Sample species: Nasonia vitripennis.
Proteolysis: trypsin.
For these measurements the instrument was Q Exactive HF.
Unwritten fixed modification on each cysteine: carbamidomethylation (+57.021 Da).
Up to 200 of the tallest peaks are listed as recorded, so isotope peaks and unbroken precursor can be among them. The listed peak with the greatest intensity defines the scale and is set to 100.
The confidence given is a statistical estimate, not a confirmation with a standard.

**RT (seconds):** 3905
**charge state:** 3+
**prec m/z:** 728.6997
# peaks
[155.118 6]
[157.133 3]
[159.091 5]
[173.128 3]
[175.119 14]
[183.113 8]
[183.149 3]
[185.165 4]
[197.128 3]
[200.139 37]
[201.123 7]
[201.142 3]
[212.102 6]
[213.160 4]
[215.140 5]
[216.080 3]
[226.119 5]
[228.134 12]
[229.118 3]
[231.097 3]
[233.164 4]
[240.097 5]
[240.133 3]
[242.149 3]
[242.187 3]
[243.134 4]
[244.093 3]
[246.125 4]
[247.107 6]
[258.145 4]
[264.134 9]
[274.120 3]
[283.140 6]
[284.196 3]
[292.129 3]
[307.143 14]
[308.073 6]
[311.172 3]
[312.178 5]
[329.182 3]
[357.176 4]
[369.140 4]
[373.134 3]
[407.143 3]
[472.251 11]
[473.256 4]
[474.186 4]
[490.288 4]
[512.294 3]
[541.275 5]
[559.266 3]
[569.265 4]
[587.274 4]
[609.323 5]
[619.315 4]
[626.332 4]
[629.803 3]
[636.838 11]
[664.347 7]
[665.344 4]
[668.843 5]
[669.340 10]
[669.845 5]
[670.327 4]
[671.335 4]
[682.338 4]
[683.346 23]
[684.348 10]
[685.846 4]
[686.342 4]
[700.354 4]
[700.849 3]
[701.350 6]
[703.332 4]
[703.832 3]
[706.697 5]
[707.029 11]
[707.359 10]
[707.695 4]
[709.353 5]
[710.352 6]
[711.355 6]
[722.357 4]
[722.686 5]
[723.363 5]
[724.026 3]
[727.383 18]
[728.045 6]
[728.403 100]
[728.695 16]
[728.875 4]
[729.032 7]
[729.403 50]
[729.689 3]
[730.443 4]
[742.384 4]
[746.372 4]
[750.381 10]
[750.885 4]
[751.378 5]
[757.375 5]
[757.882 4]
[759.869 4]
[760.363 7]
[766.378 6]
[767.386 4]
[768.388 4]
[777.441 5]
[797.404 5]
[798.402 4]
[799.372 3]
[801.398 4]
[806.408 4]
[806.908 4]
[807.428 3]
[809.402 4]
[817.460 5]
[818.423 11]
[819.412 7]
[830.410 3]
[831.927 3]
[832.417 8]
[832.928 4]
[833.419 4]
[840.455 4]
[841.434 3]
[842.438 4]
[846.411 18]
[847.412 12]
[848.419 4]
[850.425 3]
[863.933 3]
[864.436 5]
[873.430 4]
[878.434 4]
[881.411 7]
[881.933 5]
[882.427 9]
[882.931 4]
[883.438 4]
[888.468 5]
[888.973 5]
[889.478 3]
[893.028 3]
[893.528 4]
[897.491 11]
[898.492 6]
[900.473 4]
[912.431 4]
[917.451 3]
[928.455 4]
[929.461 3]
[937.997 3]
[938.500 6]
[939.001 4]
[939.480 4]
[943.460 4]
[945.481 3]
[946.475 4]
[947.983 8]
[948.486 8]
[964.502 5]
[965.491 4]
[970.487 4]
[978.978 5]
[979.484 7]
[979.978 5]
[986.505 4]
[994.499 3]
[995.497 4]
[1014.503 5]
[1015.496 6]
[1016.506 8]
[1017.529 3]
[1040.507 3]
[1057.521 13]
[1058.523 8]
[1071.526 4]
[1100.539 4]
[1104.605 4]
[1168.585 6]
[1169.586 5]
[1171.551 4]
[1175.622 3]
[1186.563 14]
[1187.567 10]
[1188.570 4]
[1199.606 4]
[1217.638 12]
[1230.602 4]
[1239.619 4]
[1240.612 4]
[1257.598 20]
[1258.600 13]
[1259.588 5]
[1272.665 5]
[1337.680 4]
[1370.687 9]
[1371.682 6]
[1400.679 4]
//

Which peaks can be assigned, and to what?
- y1, 175.12
- y2, 312.18
- y4, 512.29
- y5, 626.33
- y8, 897.49
- y9, 1057.52
- y10, 1186.56
- y11, 1257.60
- y12, 1370.69
- y12(2+), 685.85
- y13(2+), 742.38
- y15(2+), 863.93
- y16(2+), 928.46
- y17(2+), 978.98
- b2, 228.13
- b3, 329.18
- y6-17, 710.35
- y14-18(2+), 797.40
- b3-18, 311.17
- a2, 200.14
- parent(3+), 728.70
- int DQL, 357.18
- int EDQ, 373.13
- int TEDQ, 474.19
- a2 13C, 201.14
- y12(2+) 13C, 686.34
- parent(3+) 13C, 729.03
- y15(2+) 13C, 864.44
- y8 13C, 898.49
- y17(2+) 13C, 979.48
- y17(2+) 13C2, 979.98
- y9 13C, 1058.52
- y10 13C, 1187.57
- y10 13C2, 1188.57
- y11 13C, 1258.60
- y12 13C, 1371.68

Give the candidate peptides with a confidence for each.
- NLTEDQLLAECGITNSIHR, 0.90

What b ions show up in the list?
b2 and b3.

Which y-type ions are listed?
y1, y2, y4, y5, y8, y9, y10, y11, y12, y13, y15, y16 and y17.

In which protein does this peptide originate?
ADP-ribosyl cyclase/cyclic ADP-ribose hydrolase (A0A7M7Q3Z8), residues 805 to 823; it is shared, with other genes numbering 5.